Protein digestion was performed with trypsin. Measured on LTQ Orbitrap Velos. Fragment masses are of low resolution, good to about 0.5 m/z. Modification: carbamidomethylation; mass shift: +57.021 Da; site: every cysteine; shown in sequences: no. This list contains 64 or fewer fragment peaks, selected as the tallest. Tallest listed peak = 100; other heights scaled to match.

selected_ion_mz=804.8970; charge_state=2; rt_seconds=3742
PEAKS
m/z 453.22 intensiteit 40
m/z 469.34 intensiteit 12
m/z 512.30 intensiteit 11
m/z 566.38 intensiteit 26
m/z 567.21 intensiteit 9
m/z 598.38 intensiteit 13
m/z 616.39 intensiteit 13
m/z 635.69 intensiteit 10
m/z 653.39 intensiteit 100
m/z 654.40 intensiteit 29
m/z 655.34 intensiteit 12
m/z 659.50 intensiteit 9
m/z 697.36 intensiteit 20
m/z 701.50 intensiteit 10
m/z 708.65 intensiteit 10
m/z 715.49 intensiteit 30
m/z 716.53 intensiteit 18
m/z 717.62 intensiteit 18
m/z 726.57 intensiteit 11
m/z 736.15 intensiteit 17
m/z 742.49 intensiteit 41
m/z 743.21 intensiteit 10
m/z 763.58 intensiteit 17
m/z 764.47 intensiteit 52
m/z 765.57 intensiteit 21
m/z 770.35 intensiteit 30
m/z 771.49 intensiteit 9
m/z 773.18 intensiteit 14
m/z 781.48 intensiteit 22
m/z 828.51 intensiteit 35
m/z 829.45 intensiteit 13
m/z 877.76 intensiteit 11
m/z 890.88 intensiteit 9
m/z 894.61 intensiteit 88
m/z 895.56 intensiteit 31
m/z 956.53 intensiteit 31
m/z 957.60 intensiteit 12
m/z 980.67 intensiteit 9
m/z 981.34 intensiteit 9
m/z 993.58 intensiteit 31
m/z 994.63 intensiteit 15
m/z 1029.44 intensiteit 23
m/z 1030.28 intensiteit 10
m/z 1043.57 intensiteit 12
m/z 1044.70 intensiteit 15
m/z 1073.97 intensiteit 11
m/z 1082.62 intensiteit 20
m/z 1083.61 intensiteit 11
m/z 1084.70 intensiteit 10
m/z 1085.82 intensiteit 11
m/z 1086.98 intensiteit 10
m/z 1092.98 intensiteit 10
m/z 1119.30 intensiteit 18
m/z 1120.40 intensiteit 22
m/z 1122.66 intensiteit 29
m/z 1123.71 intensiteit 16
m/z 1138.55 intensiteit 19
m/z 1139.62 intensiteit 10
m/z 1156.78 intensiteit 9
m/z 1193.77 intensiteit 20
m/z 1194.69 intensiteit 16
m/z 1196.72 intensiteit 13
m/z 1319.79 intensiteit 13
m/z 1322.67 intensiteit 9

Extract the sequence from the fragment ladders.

Neutral precursor mass: 1607.779 Da, from m/z 804.8970 at charge 2+.

y series, C-terminal end first, starting from the mass of water plus a proton (19.018):
y ion 453.22: +434.20 = residues left unassigned
y ion 566.38: +113.16 = L/I
y ion 653.39: +87.01 = S
y ion 781.48: +128.09 = K/Q
y ion 894.61: +113.13 = L/I
y ion 993.58: +98.97 = V
y ion 1122.66: +129.08 = E
y ion 1193.77: +71.11 = A
y ion 1322.67: +128.90 = E
Interval from the last y ion to the full peptide (MH+): 286.12 = residues left unassigned

b series, read from the N-terminus, beginning at a proton (1.007):
b ion 616.39: +615.38 = residues left unassigned
b ion 715.49: +99.10 = V
b ion 828.51: +113.02 = L/I
b ion 956.53: +128.02 = K/Q
b ion 1043.57: +87.04 = S
b ion 1156.78: +113.21 = L/I
b ion 1319.79: +163.01 = Y
From the final b ion to the whole peptide (MH+ minus water): 270.99 = possibly D + R

Result: <gap 286.12>EAEVL(K/Q)SLY<gap 270.99>, incomplete where a mass is shown. Each L may be isoleucine.

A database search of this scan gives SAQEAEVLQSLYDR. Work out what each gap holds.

SAQ weighs 286.128, for the gap of 286.12.
DR weighs 271.128, for the gap of 270.99.
Its calculated mass is 1607.779 Da, and the precursor gives 1607.779.

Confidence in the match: firm, 99%
Assigned peaks:
- y3, 453.22
- b5-H2O, 469.34
- y4, 566.38
- y4 isotope, 567.21
- b6-H2O, 598.38
- b6, 616.39
- y5, 653.39
- y5 isotope, 654.40
- b7-H2O, 697.36
- b7, 715.49
- b7 isotope, 716.53
- y6-NH3, 764.47
- y6-NH3 isotope, 765.57
- y6, 781.48
- b8, 828.51
- b8 isotope, 829.45
- y7, 894.61
- y7 isotope, 895.56
- b9, 956.53
- b9 isotope, 957.60
- y8, 993.58
- y8 isotope, 994.63
- b10, 1043.57
- y9, 1122.66
- y9 isotope, 1123.71
- b11, 1156.78
- y10, 1193.77
- y10 isotope, 1194.69
- b12, 1319.79
- y11, 1322.67